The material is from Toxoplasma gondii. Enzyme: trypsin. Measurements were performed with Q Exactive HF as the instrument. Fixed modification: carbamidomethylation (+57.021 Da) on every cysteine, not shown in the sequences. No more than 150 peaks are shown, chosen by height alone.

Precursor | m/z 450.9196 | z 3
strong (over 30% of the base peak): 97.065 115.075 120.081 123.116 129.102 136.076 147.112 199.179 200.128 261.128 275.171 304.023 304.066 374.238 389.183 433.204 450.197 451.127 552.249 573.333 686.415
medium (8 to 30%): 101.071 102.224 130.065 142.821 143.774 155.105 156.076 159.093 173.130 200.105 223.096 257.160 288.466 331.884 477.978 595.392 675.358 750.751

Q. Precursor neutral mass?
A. Taking the proton mass 1.00728 off the m/z and then multiplying by 3 gives 1349.737 Da.

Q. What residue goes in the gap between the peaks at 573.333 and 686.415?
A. The peaks are 113.082 apart, matching leucine or isoleucine (L/I) with residue mass 113.084.

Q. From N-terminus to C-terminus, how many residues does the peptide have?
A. 11 residues long.

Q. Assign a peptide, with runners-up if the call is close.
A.
1) M[+15.9949]IQYLLAQVQK (0.99)

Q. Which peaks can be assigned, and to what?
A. 101.071: immonium Q; 129.102: y1-H2O; 136.076: immonium Y; 147.112: y1; 257.160: y2-H2O; 261.128: b2; 275.171: y2; 374.238: y3; 389.183: b3; 552.249: b4; 573.333: y5; 686.415: y6

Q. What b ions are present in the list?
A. b2, b3 and b4.

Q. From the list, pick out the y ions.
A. y1, y2, y3, y5 and y6.

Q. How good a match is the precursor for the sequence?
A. Calculation gives m/z 450.9198, hence an error of -0.5 ppm.